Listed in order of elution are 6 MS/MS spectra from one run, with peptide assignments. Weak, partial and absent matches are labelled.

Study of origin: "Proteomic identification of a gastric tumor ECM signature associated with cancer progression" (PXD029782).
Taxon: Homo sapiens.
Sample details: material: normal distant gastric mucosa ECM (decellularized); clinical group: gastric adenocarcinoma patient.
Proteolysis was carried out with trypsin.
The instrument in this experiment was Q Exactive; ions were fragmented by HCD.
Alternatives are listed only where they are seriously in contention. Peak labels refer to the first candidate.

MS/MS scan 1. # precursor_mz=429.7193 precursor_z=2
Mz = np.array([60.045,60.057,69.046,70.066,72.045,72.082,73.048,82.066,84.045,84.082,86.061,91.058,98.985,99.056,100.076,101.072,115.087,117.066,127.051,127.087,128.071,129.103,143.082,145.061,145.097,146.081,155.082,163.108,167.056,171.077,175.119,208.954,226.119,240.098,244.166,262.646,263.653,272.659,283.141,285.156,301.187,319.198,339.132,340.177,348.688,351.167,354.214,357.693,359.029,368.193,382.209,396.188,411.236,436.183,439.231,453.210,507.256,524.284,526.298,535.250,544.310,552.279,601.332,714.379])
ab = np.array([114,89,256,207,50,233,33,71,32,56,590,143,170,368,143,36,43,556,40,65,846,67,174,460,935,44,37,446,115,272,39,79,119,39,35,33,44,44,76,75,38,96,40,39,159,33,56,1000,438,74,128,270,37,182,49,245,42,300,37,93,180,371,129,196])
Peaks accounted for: none made
Candidates, best first: none found

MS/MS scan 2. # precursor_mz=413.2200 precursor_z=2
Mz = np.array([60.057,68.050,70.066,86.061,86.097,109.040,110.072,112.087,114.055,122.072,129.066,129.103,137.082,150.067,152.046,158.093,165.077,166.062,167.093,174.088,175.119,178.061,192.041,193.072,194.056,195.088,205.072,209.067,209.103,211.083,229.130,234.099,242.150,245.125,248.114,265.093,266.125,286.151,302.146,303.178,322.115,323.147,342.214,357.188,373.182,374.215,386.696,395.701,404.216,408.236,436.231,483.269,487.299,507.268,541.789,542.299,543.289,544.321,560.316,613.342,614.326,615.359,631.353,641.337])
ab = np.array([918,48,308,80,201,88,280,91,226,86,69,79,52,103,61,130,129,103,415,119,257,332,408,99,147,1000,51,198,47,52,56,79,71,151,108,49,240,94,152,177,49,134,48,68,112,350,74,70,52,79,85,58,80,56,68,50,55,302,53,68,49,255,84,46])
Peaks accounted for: none made
Candidates, best first: unknown

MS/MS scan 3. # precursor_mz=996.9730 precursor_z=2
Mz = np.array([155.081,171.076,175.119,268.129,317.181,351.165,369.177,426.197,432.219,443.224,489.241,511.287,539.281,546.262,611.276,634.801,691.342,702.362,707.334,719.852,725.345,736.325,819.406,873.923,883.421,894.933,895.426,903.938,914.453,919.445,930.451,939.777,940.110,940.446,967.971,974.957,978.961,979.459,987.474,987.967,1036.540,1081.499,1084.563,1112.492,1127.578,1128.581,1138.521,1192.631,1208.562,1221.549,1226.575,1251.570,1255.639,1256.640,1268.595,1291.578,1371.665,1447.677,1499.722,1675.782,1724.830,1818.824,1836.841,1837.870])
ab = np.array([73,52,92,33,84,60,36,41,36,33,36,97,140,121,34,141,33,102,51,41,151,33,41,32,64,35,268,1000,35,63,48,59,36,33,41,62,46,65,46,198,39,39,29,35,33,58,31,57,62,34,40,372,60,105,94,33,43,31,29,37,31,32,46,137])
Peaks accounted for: 175.119 (y1) | 432.219 (y4) | 489.241 (y5) | 546.262 (y6) | 702.362 (y7) | 1268.595 (y13) | 634.801 (y13++) | 691.342 (y14++) | 719.852 (y15++) | 903.938 (y19++) | 725.345 (b8) | 1291.578 (b14) | 1447.677 (b15) | 1818.824 (b20) | 1081.499 (y11-NH3) | 1138.521 (y12-NH3) | 1251.570 (y13-NH3) | 894.933 (y19-H2O++) | 707.334 (b8-H2O) | 987.967 (precursor-H2O++) | 155.081 (GP internal) | 171.076 (P(ox)G internal) | 268.129 (P(ox)GP internal) | 369.177 (P(ox)GPT internal) | 426.197 (P(ox)GPTG internal) | 539.281 (P(ox)GPTGL internal)
Candidates, best first: {"GEP(ox)GPTGLP(ox)GPP(ox)GERGGP(ox)GSR": "more likely than not, 65%"}

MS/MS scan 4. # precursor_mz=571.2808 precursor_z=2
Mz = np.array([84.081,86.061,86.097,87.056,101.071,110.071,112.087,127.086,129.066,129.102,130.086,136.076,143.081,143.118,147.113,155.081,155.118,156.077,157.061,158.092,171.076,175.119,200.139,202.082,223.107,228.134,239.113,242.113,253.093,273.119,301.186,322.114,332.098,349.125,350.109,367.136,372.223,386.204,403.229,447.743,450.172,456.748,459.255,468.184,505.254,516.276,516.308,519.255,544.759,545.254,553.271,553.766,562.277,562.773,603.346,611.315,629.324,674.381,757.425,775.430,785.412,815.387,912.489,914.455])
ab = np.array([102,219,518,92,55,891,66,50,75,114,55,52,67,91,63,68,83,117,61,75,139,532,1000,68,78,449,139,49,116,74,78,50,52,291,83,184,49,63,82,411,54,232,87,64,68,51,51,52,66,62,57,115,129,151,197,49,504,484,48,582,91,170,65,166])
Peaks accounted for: 175.119 (y1) | 403.229 (y3) | 516.308 (y4) | 603.346 (y5) | 674.381 (y6) | 775.430 (y7) | 912.489 (y8) | 456.748 (y8++) | 367.136 (b3) | 468.184 (b4) | 158.092 (y1-NH3) | 273.119 (y2-NH3) | 386.204 (y3-NH3) | 757.425 (y7-H2O) | 447.743 (y8-H2O++) | 505.254 (y9-NH3++) | 349.125 (b3-H2O) | 350.109 (b3-NH3) | 450.172 (b4-H2O) | 202.082 (a2) | 562.277 (precursor-H2O++) | 562.773 (precursor-NH3++) | 239.113 (HT internal) | 86.097 (immonium L/I) | 87.056 (immonium N) | 110.071 (immonium H) | 112.087 (immonium R-NH3)
Candidates, best first: {"N(deam)NHTASILDR": "about even, 55%", "NN(deam)HTASILDR": "about even, 40%"}
The doubt is over which residue is modified.

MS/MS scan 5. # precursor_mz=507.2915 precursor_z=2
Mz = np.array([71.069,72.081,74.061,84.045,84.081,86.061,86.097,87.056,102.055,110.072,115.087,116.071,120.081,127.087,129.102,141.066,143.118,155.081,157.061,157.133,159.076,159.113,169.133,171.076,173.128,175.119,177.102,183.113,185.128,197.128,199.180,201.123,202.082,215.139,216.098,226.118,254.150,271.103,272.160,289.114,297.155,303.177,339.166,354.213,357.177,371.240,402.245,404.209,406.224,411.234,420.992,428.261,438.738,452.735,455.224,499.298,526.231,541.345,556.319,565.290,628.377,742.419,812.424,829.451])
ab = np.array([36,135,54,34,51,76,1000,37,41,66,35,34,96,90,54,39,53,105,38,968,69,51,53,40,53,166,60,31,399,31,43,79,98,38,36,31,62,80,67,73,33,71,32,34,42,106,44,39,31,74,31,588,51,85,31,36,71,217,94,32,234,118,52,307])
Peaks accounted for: 175.119 (y1) | 371.240 (y3) | 428.261 (y4) | 541.345 (y5) | 628.377 (y6) | 742.419 (y7) | 829.451 (y8) | 185.128 (b2) | 272.160 (b3) | 354.213 (y3-NH3) | 411.234 (y4-NH3) | 812.424 (y8-NH3) | 406.224 (y8-H2O++) | 254.150 (b3-H2O) | 455.224 (b5-H2O) | 157.133 (a2) | 127.087 (GP-CO internal) | 155.081 (GP internal) | 169.133 (PV-CO internal) | 173.128 (LS-CO internal) | 183.113 (LS-H2O internal) | 197.128 (PV internal) | 201.123 (LS internal) | 202.082 (SN internal) | 271.103 (SNS-H2O internal) | 289.114 (SNS internal) | 72.081 (immonium V) | 86.097 (immonium L/I) | 87.056 (immonium N)
Candidates, best first: {"ALSNSIGPVR": "almost certain, 99%"}
PTMs: none | Calculated monoisotopic mass: 1012.5665 Da | Specificity: one end was not made by the enzyme

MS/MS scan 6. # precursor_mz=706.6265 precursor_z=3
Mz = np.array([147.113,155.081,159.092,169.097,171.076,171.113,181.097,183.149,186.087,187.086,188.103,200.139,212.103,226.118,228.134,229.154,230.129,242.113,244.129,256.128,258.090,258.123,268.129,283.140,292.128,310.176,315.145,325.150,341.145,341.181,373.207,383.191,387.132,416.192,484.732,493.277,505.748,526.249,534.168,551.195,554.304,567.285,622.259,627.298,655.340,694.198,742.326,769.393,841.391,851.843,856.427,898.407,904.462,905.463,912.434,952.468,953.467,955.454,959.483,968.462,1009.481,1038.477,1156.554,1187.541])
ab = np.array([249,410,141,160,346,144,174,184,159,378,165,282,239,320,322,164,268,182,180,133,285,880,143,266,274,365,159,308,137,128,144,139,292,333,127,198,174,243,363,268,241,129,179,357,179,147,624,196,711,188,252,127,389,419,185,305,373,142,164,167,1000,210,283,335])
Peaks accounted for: 147.113 (y1) | 310.176 (y2) | 526.249 (y4) | 627.298 (y5) | 742.326 (y6) | 841.391 (y7) | 912.434 (y8) | 1009.481 (y9) | 851.843 (y14++) | 258.123 (b2) | 315.145 (b3) | 416.192 (b4) | 230.129 (a2) | 256.128 (GTP internal) | 383.191 (PAVN(deam) internal) | 387.132 (PC(cam)E internal) | 534.168 (PC(cam)EM(ox) internal) | 694.198 (PC(cam)EM(ox)C(cam) internal) | 159.092 (immonium W)
Candidates, best first: {"AWGTPC(cam)EM(ox)C(cam)PAVN(deam)TSEYK": "more likely than not, 65%", "AWGTP(ox)C(cam)EMC(cam)PAVN(deam)TSEYK": "less likely, 35%"}
The doubt is over which residue is modified.